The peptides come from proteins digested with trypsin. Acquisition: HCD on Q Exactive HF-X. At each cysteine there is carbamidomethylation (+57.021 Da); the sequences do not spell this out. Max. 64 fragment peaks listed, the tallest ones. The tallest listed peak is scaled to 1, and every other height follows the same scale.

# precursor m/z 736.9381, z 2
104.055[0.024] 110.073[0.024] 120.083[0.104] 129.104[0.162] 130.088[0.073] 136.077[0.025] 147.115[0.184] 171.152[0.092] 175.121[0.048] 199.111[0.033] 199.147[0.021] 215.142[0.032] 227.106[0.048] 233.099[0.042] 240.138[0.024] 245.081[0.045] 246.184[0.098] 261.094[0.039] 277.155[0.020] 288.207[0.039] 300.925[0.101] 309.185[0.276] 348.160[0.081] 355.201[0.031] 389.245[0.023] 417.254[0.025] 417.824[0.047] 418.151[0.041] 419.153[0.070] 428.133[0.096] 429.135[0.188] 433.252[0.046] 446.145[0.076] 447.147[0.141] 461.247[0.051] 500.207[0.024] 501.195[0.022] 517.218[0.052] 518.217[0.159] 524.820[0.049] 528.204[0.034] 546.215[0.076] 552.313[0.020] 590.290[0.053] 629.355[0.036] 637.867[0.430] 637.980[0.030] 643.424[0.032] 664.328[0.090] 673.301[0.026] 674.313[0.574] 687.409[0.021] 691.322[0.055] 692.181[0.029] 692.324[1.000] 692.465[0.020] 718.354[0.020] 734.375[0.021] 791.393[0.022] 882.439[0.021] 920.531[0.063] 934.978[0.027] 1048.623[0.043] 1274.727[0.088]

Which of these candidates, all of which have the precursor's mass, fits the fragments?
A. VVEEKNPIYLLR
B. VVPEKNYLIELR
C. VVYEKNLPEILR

Answer B: VVPEKNYLIELR. Series b and y, matched ions: 5 for A, 9 for B and 5 for C.

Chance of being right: 99%
Assigned peaks:
immonium Y: 136.077
a2: 171.152
y1: 175.121
b2: 199.147
y2: 288.207
y3: 417.254
y8^2+: 524.820
y10-NH3^2+: 629.355
y10^2+: 637.867
y5: 643.424
y11^2+: 687.409
y7: 920.531
y8: 1048.623
y10: 1274.727